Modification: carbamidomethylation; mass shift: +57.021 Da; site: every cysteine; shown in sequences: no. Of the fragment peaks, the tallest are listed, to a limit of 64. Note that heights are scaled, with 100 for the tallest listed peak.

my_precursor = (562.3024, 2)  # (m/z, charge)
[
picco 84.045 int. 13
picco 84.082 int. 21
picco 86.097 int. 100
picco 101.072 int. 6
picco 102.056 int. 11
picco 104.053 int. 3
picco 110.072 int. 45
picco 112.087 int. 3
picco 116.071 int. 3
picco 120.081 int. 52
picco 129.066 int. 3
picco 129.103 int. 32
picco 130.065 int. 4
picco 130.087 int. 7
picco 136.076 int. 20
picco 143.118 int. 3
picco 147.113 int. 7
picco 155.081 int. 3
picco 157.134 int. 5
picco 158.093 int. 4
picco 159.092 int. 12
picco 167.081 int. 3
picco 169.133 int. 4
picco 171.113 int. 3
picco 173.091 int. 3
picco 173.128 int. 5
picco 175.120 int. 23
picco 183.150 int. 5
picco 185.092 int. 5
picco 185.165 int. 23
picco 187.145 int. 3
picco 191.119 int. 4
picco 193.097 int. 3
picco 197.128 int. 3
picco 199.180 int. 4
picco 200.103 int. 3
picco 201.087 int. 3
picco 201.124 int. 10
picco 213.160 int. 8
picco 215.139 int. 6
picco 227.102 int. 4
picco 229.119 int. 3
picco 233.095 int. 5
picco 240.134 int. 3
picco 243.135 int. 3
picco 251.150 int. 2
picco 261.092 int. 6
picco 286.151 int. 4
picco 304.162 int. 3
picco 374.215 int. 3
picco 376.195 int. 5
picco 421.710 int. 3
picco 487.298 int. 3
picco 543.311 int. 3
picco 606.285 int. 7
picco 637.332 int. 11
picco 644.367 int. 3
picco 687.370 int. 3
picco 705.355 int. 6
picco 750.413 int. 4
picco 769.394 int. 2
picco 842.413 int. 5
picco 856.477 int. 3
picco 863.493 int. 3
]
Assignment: EMLIGIYER
Confidence: fairly high
Also possible: none found
Molecular formula: C50H82N12O15S
Error: +14.2 ppm
Backbone bonds with an ion: 5 of 8
Species: Felis catus
Precursor neutral mass: 1122.590 Da
Stretches of unproven order: E1-M2, G5-Y7
What each peak is:
86.097,immonium L/I
175.120,y1
136.076,immonium Y
84.045,immonium E-H2O
102.056,a1
637.332,y5
261.092,b2
233.095,a2
750.413,y6
158.093,y1-NH3
286.151,y2-H2O
112.087,immonium R-NH3
304.162,y2
104.053,immonium M
863.493,y7

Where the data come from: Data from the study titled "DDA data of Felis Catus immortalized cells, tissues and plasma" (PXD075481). The sample originates from Felis catus. Conditions of this sample: material: brain tissue; health: healthy. Enzyme: trypsin. Mass spectrometer: Q Exactive HF. Fragmentation method: HCD.